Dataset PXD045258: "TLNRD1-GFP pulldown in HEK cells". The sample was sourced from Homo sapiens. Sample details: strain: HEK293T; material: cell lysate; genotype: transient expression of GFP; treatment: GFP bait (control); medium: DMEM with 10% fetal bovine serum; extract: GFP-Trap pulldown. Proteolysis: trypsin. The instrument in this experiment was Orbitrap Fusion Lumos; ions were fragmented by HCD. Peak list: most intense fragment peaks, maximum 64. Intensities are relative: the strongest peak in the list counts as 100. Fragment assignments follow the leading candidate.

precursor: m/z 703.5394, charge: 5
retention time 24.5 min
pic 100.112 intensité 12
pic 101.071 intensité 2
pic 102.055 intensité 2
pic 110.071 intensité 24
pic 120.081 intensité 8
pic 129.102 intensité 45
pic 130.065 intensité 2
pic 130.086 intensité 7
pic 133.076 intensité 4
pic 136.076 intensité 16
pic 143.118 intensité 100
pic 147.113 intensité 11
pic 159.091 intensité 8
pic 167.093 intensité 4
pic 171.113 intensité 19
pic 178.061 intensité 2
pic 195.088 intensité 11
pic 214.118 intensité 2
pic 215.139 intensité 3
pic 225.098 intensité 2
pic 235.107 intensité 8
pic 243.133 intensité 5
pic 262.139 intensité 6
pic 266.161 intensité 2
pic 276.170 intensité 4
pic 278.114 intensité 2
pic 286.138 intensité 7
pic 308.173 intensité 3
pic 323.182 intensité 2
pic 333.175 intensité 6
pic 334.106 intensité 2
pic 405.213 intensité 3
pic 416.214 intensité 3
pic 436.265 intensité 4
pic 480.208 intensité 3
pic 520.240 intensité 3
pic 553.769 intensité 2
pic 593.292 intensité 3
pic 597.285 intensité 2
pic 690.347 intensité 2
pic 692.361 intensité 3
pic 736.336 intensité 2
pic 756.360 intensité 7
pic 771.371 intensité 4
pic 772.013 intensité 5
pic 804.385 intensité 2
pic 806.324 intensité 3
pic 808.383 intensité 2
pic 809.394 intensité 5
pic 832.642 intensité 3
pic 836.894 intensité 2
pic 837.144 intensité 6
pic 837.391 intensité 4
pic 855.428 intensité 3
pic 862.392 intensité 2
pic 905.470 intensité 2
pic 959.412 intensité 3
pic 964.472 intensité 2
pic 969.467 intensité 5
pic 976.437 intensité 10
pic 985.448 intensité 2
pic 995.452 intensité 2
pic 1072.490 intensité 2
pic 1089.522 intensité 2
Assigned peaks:
immonium E	102.055
immonium H	110.071
immonium F	120.081
y1-H2O+	129.102
y1-NH3+	130.086
immonium Y	136.076
a2+	143.118
y1+	147.113
y3++	167.093
b2+	171.113
int(GH)	195.088
int(NV)	214.118
int(LE-CO)	215.139
int(SH)	225.098
int(LE)	243.133
y2+	262.139
int(HK)	266.161
int(FK)	276.170
int(YN)	278.114
b3+	286.138
int(LGH)	308.173
int(GHK)	323.182
y3+	333.175
int(M[Oxidation]AD)	334.106
int(FKE)	405.213
y4-CH4SO+	416.214
int(LGHK)	436.265
y4+	480.208
int(DFKE)	520.240
y9++	553.769
y5+	593.292
y10++	597.285
b6+	690.347
y6-CH4SO+	692.361
y6+	756.360
y19+++	771.371
y7+	855.428
b8+	862.392
y8-CH4SO+	905.470
b9-NH3+	959.412
y8+	969.467
b9+	976.437
y16++	995.452
b10-NH3+	1072.490
b10+	1089.522
First choice: GIDFKEDGNILGHKLEYNYNSHNVYIM[Oxidation]ADK
How sure: confident
Alternative assignments: none found
Precursor error: -1.8 ppm
Explained intensity: 83%
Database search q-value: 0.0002
Species: Aequorea victoria
Residues the ladder does not order: G1-I2, F4-E6, D7-G8, G12-K14, L15-N20